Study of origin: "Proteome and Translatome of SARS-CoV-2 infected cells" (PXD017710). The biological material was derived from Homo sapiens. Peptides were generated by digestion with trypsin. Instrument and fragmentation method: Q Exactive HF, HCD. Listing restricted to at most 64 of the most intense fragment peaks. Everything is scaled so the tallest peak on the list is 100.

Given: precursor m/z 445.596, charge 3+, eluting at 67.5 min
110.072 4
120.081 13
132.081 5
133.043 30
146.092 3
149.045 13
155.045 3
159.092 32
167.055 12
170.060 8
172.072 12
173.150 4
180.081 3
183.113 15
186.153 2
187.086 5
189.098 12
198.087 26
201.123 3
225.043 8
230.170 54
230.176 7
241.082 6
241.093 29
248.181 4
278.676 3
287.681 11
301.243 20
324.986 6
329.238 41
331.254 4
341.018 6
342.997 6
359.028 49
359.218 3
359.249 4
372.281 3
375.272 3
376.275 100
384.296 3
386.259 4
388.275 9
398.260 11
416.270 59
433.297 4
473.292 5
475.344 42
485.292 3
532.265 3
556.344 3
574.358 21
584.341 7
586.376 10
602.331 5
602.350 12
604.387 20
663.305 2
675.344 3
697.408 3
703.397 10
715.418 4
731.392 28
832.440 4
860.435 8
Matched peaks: y1 (376.275), y2 (475.344), y3 (604.387), b1 (329.238), b2 (416.270), b3 (602.350), b4 (731.392), b5 (860.435), y1-17 (359.249), y3-18 (586.376), y4-18 (715.418), b2-18 (398.260), b3-18 (584.341), a1 (301.243), a2 (388.275), a3 (574.358), a4 (703.397), a5 (832.440), immonium W (159.092), tag ion (230.170)
Candidate: [TMT6plex]-VSWEEVK[TMT6plex] (prob. 99%)
Formula: C56[13C]8H101N11[15N]2O17
Calculated mass: 1333.7647 Da
Backbone bonds with an ion: 6 of 6
From protein: Histidine--tRNA ligase, cytoplasmic (HARS1, P12081)
Residues whose order the peaks leave open: none